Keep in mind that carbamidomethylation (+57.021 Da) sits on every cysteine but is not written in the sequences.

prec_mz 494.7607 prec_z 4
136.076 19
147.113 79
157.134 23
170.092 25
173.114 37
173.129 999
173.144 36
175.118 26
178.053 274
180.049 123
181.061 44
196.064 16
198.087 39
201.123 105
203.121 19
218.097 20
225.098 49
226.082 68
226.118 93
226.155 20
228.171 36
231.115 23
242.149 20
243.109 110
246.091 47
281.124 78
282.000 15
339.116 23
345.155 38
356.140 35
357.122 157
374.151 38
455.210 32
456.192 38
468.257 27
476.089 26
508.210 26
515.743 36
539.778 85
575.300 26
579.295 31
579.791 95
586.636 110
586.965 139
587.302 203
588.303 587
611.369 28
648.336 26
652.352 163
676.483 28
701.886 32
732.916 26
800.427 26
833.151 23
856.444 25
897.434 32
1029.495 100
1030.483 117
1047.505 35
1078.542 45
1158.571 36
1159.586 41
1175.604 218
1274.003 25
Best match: SLQNMVKPPRLFGCSNK (good)
Calculated mass: 1975.0132 Da
Mass error: +0.3 ppm
Share of listed intensity explained: 55%
Residues the ladder does not order: S1-L2, Q3-M5, P9-N16
Matched peaks: y1 (147.113), a2 (173.129), b2 (201.123), internal-MV-CO (203.121), internal-NM-CO (218.097), internal-KP (226.155), internal-VK (228.171), internal-MV (231.115), internal-LQ (242.149), internal-QN (243.109), internal-NM (246.091), internal-QNM (374.151), y12^3 (468.257), y9^2 (539.778), y10-H2O^2 (579.295), y10-NH3^2 (579.791), y10^2 (588.303), internal-PPRLF (611.369), y11^2 (652.352), y12^2 (701.886), y9 (1078.542), y10-NH3 (1158.571), y10 (1175.604)

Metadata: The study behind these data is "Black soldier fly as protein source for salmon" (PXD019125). The sample derives from Salmo salar. The sample: material: skin mucus; time: 7 weeks of feeding. Enzyme used for proteolysis: trypsin. MS2 spectra: HCD, acquired on Q Exactive.